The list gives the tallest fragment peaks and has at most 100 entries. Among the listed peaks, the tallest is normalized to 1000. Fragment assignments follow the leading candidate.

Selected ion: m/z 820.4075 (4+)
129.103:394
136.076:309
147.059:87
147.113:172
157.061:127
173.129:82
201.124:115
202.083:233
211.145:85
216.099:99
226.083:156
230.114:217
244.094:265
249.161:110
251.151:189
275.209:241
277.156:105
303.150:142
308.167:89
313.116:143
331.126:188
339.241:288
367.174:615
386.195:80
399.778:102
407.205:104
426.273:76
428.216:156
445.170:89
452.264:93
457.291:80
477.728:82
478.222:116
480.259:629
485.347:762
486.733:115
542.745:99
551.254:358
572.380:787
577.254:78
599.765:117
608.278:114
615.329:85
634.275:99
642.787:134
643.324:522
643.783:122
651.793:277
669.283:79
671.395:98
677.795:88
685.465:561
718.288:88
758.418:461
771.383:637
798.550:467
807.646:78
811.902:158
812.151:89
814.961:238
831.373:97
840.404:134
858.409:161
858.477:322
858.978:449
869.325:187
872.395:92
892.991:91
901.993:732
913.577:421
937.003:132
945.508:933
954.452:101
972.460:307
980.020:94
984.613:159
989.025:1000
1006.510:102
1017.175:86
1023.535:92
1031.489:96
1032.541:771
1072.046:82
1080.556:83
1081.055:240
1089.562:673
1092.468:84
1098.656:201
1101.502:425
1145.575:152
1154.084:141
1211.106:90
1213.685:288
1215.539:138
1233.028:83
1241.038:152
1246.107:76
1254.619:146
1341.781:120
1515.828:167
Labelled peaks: 147.113: y1 +K | 275.209: y2 +K | 485.347: y4 +PL | 572.380: y5 +S | 685.465: y6 +L | 798.550: y7 +L | 399.778: y7(2+) | 913.577: y8 +D | 457.291: y8(2+) | 984.613: y9 +A | 1098.656: y10 +N | 1213.685: y11 +D | 1341.781: y12 +K | 671.395: y12(2+) | 1515.828: y13 +C[Propionamide] | 758.418: y13(2+) | 814.961: y14(2+) +I | 858.477: y15(2+) +S | 901.993: y16(2+) +S | 945.508: y17(2+) +S | 989.025: y18(2+) +S | 1032.541: y19(2+) +S | 1089.562: y20(2+) +N | 1154.084: y21(2+) +E | 1211.106: y22(2+) +N | 1254.619: y23(2+) +S | 1017.175: y27(3+) | 230.114: b2 +TQ | 367.174: b3 +H | 480.259: b4 +L | 643.324: b5 +Y | 771.383: b6 +Q | 386.195: b6(2+) | 858.409: b7 +S | 972.460: b8 +N | 486.733: b8(2+) | 1101.502: b9 +E | 551.254: b9(2+) | 1215.539: b10 +N | 608.278: b10(2+) | 651.793: b11(2+) +S | 1241.038: b22(2+) | 129.103: y1-H2O | 892.991: y16-H2O(2+) | 937.003: y17-NH3(2+) | 980.020: y18-H2O(2+) | 1023.535: y19-H2O(2+) | 1080.556: y20-H2O(2+) | 1081.055: y20-NH3(2+) | 1145.575: y21-NH3(2+) | 1246.107: y23-NH3(2+) | 840.404: b7-H2O | 954.452: b8-H2O | 477.728: b8-H2O(2+) | 478.222: b8-NH3(2+) | 542.745: b9-NH3(2+) | 599.765: b10-NH3(2+) | 642.787: b11-H2O(2+) | 452.264: a4 | 615.329: a5 | 173.129: internal SI-CO | 201.124: internal SI | 202.083: internal SN | 211.145: internal PL | 216.099: internal QS | 226.083: internal NE-H2O | 244.094: internal NE | 249.161: internal LY-CO | 251.151: internal HL | 277.156: internal LY | 303.150: internal C[Propionamide]K | 313.116: internal SNE-H2O | 331.126: internal SNE | 339.241: internal PLK | 426.273: internal SPLK | 445.170: internal SNEN | 136.076: immonium Y | 858.978: y15(2+) 13C
Peptide candidates:
- TQHLYQSNENSSSSSIC[Propionamide]KDNADLLSPLKK, probability 0.90
Theoretical neutral mass: 3277.5885 Da | Intensity explained: 90% | Cleavages seen: 26 of 28 | From protein: Histone-lysine N-methyltransferase SETD5 (SETD5, Q9C0A6) | Observed mass: 3277.601 Da | Residues whose order the peaks leave open: T1-Q2, P26-L27

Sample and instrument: The biological source of the sample is Homo sapiens. Recorded for this sample: strain: HEK293T; material: cells, anti-FLAG immunoprecipitate (SETD5 gel band); genotype: Flag-SETD5 and OGT overexpression; treatment: Thiamet-G (OGA inhibitor); extract: anti-FLAG immunoprecipitation, in-gel tryptic digest. The enzyme used for digestion was trypsin. The fragmentation method was HCD, and the measurements were made on Orbitrap Fusion Lumos.